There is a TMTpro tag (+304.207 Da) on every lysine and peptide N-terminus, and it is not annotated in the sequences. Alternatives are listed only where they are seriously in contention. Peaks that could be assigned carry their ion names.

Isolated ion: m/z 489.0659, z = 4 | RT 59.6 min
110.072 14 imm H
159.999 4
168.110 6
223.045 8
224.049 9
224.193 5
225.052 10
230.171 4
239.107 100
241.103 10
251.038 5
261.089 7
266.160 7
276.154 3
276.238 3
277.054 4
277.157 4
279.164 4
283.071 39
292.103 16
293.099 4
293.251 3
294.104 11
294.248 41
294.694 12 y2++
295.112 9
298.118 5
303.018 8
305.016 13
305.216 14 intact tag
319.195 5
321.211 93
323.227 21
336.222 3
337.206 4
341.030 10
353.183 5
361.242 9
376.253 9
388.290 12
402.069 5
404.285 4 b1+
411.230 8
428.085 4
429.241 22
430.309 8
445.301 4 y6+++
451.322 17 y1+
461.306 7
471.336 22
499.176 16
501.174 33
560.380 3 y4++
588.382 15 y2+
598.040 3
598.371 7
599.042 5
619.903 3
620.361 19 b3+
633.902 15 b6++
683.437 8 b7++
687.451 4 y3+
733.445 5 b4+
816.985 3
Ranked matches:
  VTDLTKVHK (prob. 99%)
Chemical formula: C70[13C]21H156N16[15N]6O23 | Calculated mass: 1952.2240 Da | Error: +5.3 ppm | Intensity explained: 17% | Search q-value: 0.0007 | From protein: Albumin (ALB, P02769) | Residues: 258-266 | Precursor neutral mass: 1952.234 Da

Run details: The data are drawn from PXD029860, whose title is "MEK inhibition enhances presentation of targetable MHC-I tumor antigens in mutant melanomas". Organism(s): Homo sapiens. Conditions of this sample: strain: IPC-298; material: melanoma cells. The enzyme used for digestion was trypsin. Measured on Orbitrap Exploris 480 (HCD).